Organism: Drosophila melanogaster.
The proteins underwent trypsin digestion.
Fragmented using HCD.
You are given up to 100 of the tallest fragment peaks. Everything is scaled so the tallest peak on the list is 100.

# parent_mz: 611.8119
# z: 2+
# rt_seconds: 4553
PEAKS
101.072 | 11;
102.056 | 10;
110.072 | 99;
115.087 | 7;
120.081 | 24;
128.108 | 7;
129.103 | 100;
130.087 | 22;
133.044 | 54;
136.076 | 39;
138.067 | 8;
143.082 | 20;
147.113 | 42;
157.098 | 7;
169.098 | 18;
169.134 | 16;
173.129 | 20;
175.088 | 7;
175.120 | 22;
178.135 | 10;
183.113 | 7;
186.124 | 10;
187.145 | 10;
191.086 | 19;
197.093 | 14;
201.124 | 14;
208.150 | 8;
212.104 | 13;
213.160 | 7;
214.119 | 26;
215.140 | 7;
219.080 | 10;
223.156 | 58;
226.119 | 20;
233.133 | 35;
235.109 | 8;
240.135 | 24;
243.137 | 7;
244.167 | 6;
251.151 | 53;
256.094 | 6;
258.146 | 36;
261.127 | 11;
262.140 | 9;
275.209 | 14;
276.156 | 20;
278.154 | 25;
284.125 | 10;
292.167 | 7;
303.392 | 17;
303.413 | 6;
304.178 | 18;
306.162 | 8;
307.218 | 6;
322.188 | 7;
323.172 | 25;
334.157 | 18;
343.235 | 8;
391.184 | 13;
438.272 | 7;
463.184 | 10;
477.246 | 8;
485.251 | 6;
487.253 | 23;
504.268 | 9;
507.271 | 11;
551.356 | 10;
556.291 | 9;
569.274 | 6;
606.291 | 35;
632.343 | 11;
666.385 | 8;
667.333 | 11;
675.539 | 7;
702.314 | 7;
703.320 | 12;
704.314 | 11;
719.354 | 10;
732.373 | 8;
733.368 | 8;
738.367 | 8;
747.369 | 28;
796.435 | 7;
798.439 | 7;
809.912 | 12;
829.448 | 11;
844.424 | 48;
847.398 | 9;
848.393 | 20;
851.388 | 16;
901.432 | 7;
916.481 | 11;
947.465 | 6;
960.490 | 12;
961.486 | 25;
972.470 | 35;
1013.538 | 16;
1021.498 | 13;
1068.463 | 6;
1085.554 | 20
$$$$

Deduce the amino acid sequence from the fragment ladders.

Converting the precursor at m/z 611.8119 (2+) to neutral mass gives 1221.609 Da.

y series read C-terminus first; origin at water plus a proton (19.018):
y1 147.113: +128.095 = K
y2 276.156: +129.043 = E
y3 391.184: +115.028 = D
y4 504.268: +113.084 = L/I
y5 667.333: +163.065 = Y
y6 738.367: +71.034 = A
y7 901.432: +163.065 = Y
y8 972.470: +71.038 = A
y9 1085.554: +113.084 = L/I
End of the y ladder to MH+: 137.06 = H

Reading from the N-terminal end, the b series starts at a proton (1.007):
b2 251.151: +250.144 = perhaps H + L/I (order unknown)
b3 322.188: +71.037 = A
b4 485.251: +163.063 = Y
b5 556.291: +71.040 = A
b6 719.354: +163.063 = Y
b8 947.465: +228.111 = perhaps D + L/I, or E + V, or M + P (order unknown)
Subtract the last b ion from the whole peptide (MH+, less water): 257.14 = perhaps E + K, or R + T (order unknown)

The peptide comes out as HLAYAYLDEK, calculated mass 1221.603 Da. Telling L from I takes more than these masses.

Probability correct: 99%
Interpreted peaks:
102.056  imm(E)
110.072  imm(H)
129.103  y1-H2O
130.087  y1-NH3
136.076  imm(Y)
147.113  y1
223.156  a2
251.151  b2
258.146  y2-H2O
276.156  y2
304.178  b3-H2O
322.188  b3
391.184  y3
485.251  b4
504.268  y4
556.291  b5
667.333  y5
719.354  b6
738.367  y6
901.432  y7
947.465  b8
972.470  y8
1085.554  y9